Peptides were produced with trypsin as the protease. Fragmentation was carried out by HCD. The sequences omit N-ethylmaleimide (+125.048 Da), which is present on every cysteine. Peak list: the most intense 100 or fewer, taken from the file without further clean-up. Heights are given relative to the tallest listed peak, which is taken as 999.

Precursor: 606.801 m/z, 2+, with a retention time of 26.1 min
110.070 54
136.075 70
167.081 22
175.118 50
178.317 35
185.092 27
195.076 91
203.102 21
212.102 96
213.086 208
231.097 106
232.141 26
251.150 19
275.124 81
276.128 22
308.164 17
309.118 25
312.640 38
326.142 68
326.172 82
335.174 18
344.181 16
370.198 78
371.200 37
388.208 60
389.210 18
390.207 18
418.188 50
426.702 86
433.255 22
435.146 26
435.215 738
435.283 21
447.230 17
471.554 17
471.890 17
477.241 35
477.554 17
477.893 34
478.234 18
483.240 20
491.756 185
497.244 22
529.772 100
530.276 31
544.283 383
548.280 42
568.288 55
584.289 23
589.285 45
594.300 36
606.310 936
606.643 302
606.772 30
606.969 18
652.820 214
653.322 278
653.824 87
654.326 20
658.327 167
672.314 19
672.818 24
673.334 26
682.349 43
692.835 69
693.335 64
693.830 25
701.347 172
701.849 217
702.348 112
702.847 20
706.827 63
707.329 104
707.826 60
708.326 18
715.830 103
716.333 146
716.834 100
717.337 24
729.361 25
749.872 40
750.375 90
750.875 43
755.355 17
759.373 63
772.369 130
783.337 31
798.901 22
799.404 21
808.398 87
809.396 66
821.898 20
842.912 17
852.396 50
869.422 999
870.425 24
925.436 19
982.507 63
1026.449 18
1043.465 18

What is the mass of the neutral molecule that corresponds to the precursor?
Result 1211.587 Da; calc: (m/z − 1.00728) × 2.

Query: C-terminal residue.
The residue is arginine (R).

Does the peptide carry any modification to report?
No modifications to list.

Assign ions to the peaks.
y1 +R 175.118 | y2 +G 232.141 | y4 +TN 447.230 | y5 +P 544.283 | y6 +N 658.327 | y7 +N 772.369 | y8 +P 869.422 | y8 2+ 435.215 | y9 +L 982.507 | y9 2+ 491.756 | b2 +ET 231.097 | b3 +L 344.181 | y8-NH3 852.396 | y8-NH3 2+ 426.702 | y9-NH3 2+ 483.240 | b2-H2O 213.086 | b3-H2O 326.172 | a2 203.102 | int. PN 212.102 | y8 isotope 870.425

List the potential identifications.
1) ETLPNNPTNGR 99%
Another precursor seems to contribute: HHLPTSYQQHNSPPPPQRDPYASSQR (5+), giving b2 275.124 | b3 388.208 | y3 390.207 | y4 477.241 | y5 548.280 | y7 808.398